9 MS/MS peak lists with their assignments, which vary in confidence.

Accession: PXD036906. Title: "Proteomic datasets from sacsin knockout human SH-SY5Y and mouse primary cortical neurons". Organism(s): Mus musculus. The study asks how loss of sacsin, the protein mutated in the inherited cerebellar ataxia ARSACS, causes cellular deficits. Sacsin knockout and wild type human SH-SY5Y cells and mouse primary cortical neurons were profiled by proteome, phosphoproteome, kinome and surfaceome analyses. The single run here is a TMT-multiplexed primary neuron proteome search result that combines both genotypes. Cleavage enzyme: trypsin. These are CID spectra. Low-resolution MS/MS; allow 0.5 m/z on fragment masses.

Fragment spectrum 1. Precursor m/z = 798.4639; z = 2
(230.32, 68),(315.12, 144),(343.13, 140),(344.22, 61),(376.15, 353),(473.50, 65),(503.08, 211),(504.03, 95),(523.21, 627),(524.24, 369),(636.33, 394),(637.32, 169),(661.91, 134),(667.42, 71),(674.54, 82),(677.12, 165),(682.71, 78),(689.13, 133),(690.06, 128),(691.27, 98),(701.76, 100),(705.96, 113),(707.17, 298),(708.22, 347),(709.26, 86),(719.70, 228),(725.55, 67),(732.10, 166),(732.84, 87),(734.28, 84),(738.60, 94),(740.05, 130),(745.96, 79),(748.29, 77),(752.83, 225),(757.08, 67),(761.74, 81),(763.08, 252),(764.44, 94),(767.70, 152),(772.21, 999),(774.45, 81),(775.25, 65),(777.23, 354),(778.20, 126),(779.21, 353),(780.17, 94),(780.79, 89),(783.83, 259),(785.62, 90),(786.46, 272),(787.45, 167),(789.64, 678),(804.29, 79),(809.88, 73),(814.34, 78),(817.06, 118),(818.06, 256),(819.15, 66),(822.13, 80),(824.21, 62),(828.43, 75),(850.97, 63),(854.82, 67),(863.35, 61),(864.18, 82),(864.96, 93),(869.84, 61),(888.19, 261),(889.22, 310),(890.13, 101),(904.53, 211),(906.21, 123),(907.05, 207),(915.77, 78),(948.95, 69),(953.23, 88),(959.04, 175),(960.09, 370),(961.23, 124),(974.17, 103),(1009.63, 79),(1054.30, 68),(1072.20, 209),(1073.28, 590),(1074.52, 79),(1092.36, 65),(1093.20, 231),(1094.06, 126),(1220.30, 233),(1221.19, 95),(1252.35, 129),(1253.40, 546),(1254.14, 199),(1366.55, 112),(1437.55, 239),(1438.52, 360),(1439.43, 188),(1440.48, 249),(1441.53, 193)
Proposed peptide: (+229.16)-IC(+57.02)WQAAIFK(+229.16) selected as M+1
Certainty: near certain, 99%
Close rivals: none found
Matched intensity: 13%
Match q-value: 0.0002
Protein's organism: Mus musculus
Peak annotations:
a1 315.12
b1 343.13
y1 376.15
b2 503.08
b2+i 504.03
y2 523.21
y3 636.33
y3+i 637.32
b3 689.13

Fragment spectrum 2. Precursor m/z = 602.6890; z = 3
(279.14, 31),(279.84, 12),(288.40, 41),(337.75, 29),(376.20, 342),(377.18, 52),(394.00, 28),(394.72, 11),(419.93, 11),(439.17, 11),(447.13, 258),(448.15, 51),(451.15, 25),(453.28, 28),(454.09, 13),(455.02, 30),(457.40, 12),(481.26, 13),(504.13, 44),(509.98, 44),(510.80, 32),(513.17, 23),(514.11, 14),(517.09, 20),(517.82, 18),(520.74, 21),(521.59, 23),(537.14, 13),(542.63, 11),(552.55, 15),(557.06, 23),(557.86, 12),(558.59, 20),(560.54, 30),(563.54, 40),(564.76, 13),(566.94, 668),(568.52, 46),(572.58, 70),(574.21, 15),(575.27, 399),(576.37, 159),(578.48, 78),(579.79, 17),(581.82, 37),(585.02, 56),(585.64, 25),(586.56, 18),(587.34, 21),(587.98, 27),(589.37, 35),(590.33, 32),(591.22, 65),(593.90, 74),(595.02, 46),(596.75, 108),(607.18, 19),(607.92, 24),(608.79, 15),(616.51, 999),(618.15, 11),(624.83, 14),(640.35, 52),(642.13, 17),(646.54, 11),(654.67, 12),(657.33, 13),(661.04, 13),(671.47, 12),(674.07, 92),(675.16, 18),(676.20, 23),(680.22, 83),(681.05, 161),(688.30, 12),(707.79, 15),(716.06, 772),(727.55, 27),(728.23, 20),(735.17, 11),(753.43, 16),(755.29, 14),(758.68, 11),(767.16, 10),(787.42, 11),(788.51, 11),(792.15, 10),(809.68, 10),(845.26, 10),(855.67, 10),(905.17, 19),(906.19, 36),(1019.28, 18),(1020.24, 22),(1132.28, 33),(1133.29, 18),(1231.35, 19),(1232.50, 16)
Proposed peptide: (+229.16)-N(+0.98)YVQGINLVQAK(+229.16)
Certainty: very likely, 90%
Close rivals: none found
Matched intensity: 66%
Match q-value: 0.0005
Protein's organism: Mus musculus
Peak annotations:
y4^2 337.75
y1 376.20
y1+i 377.18
y2 447.13
y2+i 448.15
y6^2 451.15
b6^2 453.28
b8^2 566.94
y3 575.27
y3+i 576.37
precursor-18^3 596.75
b9^2 616.51
y4 674.07
y4+i 675.16
b10^2 680.22
b11^2 716.06

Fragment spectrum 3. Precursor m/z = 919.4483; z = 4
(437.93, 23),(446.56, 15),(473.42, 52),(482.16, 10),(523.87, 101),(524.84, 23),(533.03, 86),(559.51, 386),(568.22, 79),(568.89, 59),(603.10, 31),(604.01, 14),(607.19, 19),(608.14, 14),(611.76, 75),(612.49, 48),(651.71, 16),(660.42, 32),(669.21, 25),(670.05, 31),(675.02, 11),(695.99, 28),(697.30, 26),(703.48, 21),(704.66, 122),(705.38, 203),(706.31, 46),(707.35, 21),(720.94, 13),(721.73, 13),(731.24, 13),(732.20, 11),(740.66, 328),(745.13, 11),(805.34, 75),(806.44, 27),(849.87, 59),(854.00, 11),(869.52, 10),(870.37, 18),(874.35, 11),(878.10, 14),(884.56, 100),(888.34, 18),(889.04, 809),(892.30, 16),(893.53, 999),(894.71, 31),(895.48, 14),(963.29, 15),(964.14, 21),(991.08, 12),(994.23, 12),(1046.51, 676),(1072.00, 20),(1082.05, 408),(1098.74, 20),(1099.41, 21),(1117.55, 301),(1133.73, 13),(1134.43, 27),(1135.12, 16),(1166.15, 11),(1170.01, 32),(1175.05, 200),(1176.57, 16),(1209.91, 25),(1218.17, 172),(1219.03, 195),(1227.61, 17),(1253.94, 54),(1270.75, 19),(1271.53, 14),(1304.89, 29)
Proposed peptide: (+229.16)-YTIVVSATASDAAPLQYLAPYSGC(+57.02)SM(+57.02)GEYFR
Certainty: long shot, 30%
Close rivals: none found
Peak annotations:
b8^2 533.03
b13^2 740.66
b5 805.34
b5+i 806.44
b8-18 1046.51
y18^2 1098.74
b9-18 1117.55
y21-18^2 1218.17

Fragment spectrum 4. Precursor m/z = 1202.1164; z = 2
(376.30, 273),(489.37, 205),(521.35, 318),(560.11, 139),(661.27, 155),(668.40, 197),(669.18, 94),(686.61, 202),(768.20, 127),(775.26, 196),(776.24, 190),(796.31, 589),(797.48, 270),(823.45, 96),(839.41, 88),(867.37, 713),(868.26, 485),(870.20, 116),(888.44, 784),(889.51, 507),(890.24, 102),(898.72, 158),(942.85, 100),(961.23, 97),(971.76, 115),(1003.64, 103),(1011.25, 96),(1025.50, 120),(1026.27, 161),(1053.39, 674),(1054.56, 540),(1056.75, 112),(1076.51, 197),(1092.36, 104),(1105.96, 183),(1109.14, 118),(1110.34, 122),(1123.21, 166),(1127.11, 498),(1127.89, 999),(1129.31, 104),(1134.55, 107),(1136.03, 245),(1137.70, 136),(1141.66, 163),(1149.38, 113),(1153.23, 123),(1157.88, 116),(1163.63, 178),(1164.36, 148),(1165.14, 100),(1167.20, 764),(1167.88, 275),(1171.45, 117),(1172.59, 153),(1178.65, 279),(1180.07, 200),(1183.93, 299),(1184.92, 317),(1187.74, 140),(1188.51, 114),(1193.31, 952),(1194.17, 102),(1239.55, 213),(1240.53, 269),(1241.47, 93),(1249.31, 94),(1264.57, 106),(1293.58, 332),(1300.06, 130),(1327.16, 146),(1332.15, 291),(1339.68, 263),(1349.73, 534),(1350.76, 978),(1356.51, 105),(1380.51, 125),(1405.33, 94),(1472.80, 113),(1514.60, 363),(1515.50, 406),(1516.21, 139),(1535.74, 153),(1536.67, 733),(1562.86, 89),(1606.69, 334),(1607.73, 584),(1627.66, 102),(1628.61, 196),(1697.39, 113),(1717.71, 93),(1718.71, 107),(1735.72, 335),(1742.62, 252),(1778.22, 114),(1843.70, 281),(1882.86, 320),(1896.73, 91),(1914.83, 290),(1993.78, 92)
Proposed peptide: (+229.16)-YQFQAWGEC(+57.02)DLNTALK(+229.16) selected as M+1
Certainty: likely, 80%
Close rivals: (+229.16)-YQFQAWGEC(+57.02)DLN(+0.98)TALK(+229.16), long shot, 20%
Deamidation and a 13C precursor both add about 1 Da.
Peak annotations, taking the likeliest candidate:
y1 376.30
y2 489.37
b2 521.35
y4 661.27
b3 668.40
y5 775.26
b4 796.31
b4+i 797.48
a5 839.41
b5 867.37
b5+i 868.26
y6 888.44
y6+i 889.51
y7 1003.64
a6 1025.50
b6 1053.39
b6+i 1054.56
b7-18 1092.36
b7 1110.34
y8 1163.63
b8 1239.55
y10 1349.73
b10 1514.60
b10+i 1515.50
y11 1535.74
y12 1606.69
b11 1627.66
y13-17 1717.71
y13-17+i 1718.71
b14-17 1896.73

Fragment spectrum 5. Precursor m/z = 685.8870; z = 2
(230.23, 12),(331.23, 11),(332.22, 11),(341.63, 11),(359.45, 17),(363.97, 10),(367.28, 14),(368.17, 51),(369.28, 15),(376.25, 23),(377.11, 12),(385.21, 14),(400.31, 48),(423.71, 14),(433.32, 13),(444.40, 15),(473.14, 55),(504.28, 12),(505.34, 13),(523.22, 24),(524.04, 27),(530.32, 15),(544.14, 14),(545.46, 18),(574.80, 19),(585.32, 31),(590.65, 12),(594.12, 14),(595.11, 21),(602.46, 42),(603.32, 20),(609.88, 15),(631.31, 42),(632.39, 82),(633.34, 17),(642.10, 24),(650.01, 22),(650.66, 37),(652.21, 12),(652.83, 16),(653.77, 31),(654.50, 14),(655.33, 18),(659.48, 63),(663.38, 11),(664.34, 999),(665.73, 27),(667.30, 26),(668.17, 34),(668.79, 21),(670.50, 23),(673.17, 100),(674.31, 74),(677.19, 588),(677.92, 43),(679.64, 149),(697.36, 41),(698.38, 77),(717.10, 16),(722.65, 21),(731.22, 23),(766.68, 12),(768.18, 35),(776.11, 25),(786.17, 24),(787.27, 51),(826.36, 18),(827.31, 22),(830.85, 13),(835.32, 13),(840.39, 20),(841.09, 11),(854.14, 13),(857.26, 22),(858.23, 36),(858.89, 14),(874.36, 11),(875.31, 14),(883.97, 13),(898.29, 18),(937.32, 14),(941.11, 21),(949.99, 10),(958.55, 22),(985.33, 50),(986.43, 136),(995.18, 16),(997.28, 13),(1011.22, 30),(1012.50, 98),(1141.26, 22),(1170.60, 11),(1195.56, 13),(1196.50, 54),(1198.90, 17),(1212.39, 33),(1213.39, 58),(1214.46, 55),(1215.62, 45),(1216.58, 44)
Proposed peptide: (+229.16)-ENAELAQPLR selected as M+1
Certainty: likely, 75%
Close rivals: (+229.16)-ENAELAQ(+0.98)PLR, long shot, 5%
Deamidation and a 13C precursor both add about 1 Da.
Peak annotations, taking the likeliest candidate:
y3-17 368.17
y3-17+i 369.28
b2 473.14
b4 673.17
precursor-17^2 677.19
y6 697.36
b5-18 768.18
b5 786.17
b6 857.26
b7 985.33

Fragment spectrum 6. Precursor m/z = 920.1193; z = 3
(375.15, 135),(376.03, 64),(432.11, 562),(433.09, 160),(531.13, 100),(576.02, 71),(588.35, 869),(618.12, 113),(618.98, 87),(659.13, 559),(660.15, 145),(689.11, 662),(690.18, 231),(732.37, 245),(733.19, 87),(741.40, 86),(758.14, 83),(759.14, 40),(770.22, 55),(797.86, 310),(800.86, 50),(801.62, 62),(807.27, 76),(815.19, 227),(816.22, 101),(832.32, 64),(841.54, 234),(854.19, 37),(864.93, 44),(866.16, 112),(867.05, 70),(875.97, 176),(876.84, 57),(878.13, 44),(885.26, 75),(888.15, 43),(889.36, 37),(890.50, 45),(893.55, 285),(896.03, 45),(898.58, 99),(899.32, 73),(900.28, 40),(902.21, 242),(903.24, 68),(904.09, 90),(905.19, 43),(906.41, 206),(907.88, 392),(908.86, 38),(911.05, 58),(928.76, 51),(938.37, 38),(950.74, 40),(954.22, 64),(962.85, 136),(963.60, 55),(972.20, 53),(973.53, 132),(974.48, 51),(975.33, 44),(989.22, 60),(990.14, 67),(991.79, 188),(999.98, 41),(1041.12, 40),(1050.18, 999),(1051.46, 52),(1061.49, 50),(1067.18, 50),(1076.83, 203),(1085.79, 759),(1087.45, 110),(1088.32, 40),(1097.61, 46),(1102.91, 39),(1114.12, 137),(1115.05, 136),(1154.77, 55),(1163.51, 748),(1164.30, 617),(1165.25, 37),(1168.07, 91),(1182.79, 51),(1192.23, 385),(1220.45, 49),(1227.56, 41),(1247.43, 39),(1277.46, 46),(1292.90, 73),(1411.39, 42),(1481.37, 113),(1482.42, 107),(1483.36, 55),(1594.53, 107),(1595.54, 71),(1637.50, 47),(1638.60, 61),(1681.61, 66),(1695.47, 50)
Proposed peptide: (+229.16)-DC(+57.02)LAPSTLC(+57.02)SFLSSSSGVAGVGAER selected as M+1
Certainty: near certain, 99%
Close rivals: none found
Matched intensity: 62%
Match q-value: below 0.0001
Protein's organism: Mus musculus
Peak annotations:
y3 375.15
y4 432.11
y4+i 433.09
y5 531.13
y6 588.35
b3 618.12
y7 659.13
y7+i 660.15
b4 689.11
b4+i 690.18
b11^2 or y8-17 741.40
y8 758.14
y8+i 759.14
b12^2 797.86
y9 815.19
y9+i 816.22
b13^2 841.54
b14-18^2 875.97
y10 902.21
y10+i 903.24
b16-18^2 962.85
y11 989.22
b18^2 1050.18
b19^2 1085.79
b8 1087.45
b8+i 1088.32
b20^2 1114.12
y13 or b21^2 1163.51
b22^2 1192.23
b23^2 1227.56
b9 1247.43
b11 1481.37
b11+i 1482.42
b12 1594.53
b12+i 1595.54
b13 1681.61

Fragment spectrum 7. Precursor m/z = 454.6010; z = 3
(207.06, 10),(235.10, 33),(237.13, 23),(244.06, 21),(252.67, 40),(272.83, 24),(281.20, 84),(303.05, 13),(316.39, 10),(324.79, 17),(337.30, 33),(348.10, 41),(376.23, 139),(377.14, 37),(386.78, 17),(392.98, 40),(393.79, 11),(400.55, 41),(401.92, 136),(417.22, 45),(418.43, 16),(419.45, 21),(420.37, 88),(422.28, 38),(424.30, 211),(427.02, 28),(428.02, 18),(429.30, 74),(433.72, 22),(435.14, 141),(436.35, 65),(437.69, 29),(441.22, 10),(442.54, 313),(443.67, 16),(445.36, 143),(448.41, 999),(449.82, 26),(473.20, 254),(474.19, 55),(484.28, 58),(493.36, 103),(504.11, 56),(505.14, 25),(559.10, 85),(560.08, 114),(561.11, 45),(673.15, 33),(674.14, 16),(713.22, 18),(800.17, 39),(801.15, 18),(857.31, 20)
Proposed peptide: (+229.16)-ELSPGSGQK(+229.16) selected as M+1
Certainty: near certain, 98%
Close rivals: none found
Matched intensity: 52%
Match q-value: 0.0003
Protein's organism: Mus musculus
Peak annotations:
y2^2 252.67
y3^2 281.20
y1 376.23
y1+i 377.14
b6^2 400.55
y6^2 401.92
b7-18^2 420.37
y7^2 445.36
precursor-18^3 448.41
b8^2 493.36
y2 504.11
y2+i 505.14
b3 559.10
b5 713.22
b6 800.17
b6+i 801.15
b7 857.31

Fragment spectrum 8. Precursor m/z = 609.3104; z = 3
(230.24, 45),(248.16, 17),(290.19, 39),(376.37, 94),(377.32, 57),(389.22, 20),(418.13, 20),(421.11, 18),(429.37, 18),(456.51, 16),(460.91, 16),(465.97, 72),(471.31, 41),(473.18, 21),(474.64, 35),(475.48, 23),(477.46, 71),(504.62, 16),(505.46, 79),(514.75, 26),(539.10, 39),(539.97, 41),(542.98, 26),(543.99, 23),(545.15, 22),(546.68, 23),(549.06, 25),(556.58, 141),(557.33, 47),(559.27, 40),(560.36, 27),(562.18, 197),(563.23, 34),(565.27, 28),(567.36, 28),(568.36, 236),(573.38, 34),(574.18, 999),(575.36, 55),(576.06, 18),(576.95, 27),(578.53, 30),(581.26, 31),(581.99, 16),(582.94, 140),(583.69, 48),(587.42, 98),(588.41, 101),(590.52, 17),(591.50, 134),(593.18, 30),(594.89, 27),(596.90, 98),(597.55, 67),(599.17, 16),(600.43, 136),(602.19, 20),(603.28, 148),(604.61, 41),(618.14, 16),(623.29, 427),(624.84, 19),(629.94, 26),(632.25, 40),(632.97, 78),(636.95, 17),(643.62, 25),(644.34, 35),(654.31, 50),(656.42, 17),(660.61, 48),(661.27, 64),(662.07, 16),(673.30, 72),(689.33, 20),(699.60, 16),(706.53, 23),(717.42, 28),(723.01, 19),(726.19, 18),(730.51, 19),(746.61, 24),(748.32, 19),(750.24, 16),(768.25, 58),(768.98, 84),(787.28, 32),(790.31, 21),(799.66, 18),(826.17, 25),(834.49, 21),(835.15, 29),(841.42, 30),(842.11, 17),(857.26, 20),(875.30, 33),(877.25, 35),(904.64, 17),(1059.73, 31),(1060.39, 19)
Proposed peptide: (+229.16)-STSALSTAESVGQSDR selected as M+1
Certainty: near certain, 99%
Close rivals: none found
Matched intensity: 36%
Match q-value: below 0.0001
Protein's organism: Mus musculus
Peak annotations:
y2 290.19
a3 477.46
y5 562.18
y5+i 563.23
b10-18^2 574.18
b10^2 582.94
precursor-18^3 603.28
b11-18^2 623.29

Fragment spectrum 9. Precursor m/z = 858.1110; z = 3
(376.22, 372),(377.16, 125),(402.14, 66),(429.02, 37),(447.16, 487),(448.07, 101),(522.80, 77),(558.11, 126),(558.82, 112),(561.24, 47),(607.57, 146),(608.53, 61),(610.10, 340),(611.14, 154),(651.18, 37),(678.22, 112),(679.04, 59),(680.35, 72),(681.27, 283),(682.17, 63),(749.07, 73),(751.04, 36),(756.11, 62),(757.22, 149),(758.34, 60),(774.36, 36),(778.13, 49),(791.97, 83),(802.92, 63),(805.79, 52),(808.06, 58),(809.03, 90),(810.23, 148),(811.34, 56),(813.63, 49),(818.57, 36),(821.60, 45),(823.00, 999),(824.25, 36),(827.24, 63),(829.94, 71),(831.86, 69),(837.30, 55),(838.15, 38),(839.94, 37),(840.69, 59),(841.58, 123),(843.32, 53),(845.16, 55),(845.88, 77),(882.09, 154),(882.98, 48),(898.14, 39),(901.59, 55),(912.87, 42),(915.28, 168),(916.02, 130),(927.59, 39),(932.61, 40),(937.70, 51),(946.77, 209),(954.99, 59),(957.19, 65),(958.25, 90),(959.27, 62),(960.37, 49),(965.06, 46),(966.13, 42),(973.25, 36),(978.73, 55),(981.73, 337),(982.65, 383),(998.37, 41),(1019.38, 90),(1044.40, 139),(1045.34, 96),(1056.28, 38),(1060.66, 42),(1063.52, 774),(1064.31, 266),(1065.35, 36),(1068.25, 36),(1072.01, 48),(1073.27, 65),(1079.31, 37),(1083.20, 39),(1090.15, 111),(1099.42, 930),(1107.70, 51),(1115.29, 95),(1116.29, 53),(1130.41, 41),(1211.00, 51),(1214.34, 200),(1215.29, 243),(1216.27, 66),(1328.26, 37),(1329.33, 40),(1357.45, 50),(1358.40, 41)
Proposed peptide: (+229.16)-TTEQLIEAVNN(+0.98)GDFEAYAK(+229.16)
Certainty: likely, 65%
Close rivals: (+229.16)-TTEQLIEAVN(+0.98)NGDFEAYAK(+229.16), long shot, 15%
Too few site-determining ions to place the modification firmly.
Peak annotations, taking the likeliest candidate:
y1 376.22
y1+i 377.16
y2 447.16
y2+i 448.07
b8^2 558.11
b3 561.24
b9^2 607.57
y3 610.10
y3+i 611.14
y4 681.27
y4+i 682.17
y5 810.23
y5+i 811.34
b14^2 882.09
b6 915.28
b15^2 946.77
b16^2 981.73
b7 1044.40
b7+i 1045.34
b17^2 1063.52
b18-18^2 1090.15
b18^2 1099.42
b8 1115.29
b8+i 1116.29
b9 1214.34